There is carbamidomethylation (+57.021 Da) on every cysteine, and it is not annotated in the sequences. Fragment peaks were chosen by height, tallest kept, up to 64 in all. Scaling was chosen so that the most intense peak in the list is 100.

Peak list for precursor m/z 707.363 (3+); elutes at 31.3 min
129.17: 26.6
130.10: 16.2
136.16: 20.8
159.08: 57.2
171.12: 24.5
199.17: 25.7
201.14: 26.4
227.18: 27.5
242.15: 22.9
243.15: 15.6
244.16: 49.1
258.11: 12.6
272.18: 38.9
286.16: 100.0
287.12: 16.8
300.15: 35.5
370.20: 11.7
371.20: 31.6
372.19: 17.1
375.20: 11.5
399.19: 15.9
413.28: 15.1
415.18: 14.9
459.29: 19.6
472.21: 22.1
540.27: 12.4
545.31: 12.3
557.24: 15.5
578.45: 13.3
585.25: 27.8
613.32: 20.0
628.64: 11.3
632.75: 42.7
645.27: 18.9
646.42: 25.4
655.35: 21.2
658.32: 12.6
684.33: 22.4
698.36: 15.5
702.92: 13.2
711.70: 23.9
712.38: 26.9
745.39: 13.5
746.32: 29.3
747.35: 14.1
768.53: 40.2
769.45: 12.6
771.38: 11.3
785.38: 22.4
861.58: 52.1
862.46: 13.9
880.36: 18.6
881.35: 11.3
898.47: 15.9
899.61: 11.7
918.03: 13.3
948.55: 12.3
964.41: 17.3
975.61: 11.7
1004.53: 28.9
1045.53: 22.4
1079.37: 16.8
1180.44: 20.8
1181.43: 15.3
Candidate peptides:
1) LGDLWLLETDSMTWSKPK (99%)
PTMs: none
Elemental formula: C97H150N22O29S
Theoretical neutral mass: 2119.0660 Da
Bond coverage: 13 of 17
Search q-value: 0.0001
Order taken from the database: L1-G2, S11-M12, S15-K16, P17-K18
Assignments: 244.16 [y2], 459.29 [y4], 645.27 [y5], 746.32 [y6], 964.41 [y8], 1079.37 [y9], 540.27 [y9^2], 1180.44 [y10], 655.35 [y11^2], 711.70 [y12^2], 768.53 [y13^2], 861.58 [y14^2], 918.03 [y15^2], 975.61 [y16^2], 171.12 [b2], 286.16 [b3], 399.19 [b4], 585.25 [b5], 698.36 [b6], 227.18 [y2-NH3], 646.42 [y11-H2O^2], 613.32 [b11-H2O^2], 258.11 [a3], 371.20 [a4], 159.08 [imm W], 747.35 [y6 iso1], 1181.43 [y10 iso1]

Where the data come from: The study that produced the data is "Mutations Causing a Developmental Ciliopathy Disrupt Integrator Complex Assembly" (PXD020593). The study's record names Drosophila melanogaster and Homo sapiens. Cleaved with trypsin. The peptides were measured on Orbitrap Fusion. MS2 resolution: low (0.5 m/z tolerance).